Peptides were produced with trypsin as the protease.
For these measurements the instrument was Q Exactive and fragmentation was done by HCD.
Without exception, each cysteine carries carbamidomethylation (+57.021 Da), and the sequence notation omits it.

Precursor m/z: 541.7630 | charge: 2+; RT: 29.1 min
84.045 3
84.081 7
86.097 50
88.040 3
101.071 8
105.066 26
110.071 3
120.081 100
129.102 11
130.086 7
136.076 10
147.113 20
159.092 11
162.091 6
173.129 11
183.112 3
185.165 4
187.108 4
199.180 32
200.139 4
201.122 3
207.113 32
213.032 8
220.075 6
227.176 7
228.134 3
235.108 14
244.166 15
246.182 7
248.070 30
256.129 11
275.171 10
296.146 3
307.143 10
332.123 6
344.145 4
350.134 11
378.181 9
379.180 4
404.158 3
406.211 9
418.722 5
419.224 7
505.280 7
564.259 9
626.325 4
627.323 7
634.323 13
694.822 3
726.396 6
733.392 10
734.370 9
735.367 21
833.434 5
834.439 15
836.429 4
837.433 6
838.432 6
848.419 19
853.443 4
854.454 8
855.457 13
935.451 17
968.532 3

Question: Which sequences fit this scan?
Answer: FSDVEVMGAK
How sure: high, 99%
Not ruled out: nothing close

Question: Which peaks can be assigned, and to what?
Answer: 120.081 = F immonium, 207.113 = a2, 147.113 = y1, 848.419 = y8, 935.451 = y9, 235.108 = b2, 634.323 = y6, 129.102 = y1-H2O, 350.134 = b3, 275.171 = y3, 733.392 = y7, 406.211 = y4, 505.280 = y5, 84.081 = K-NH3 immonium, 130.086 = y1-NH3, 332.123 = b3-H2O, 344.145 = internal DVE, 200.139 = y2-H2O, 88.040 = D immonium, 201.122 = y2-NH3, 84.045 = E-H2O immonium

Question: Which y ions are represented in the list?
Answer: y1, y3, y4, y5, y6, y7, y8 and y9.